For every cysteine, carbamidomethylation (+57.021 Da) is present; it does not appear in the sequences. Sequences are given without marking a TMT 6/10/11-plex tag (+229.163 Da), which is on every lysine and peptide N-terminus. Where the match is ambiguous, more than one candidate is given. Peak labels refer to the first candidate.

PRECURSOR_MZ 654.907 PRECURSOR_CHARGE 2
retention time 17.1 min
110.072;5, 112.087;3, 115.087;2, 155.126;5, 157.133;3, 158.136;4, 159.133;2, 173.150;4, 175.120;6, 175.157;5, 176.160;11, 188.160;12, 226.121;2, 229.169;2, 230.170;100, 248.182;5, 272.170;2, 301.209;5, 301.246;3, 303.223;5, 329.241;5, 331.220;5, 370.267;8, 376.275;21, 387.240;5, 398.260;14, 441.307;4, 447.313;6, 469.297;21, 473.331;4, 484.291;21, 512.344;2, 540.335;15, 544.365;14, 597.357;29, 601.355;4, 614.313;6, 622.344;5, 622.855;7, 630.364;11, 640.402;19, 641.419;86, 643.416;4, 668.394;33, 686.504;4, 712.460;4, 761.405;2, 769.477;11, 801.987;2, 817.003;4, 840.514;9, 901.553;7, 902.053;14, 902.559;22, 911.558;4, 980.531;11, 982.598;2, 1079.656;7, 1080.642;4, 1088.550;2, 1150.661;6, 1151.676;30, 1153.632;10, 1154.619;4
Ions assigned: int GAP = 226.121 | whole tag = 230.170 | a2 = 370.267 | y1 = 376.275 | b2 = 398.260 | a3 = 441.307 | y2 = 447.313 | b3 = 469.297 | b4 = 540.335 | y3 = 544.365 | b5 = 597.357 | a6 = 640.402 | y4 = 641.419 | b6 = 668.394 | y5 = 712.460 | y6 = 769.477 | y7 = 840.514 | y8 = 911.558 | y9 = 982.598
Proposed peptides:
#1 PAAAGAPPAK (99%)
Molecular formula: C54[13C]8H103N13[15N]2O15 | Monoisotopic mass: 1307.7967 Da | Explained intensity: 58% | Cleavages seen: 9 of 9 | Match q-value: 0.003 | Precursor neutral mass: 1307.799 Da

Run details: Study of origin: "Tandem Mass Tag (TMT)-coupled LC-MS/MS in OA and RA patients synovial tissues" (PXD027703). Sample from Homo sapiens. Proteolytic enzyme: trypsin. Fragmentation by HCD; spectra measured on Q Exactive.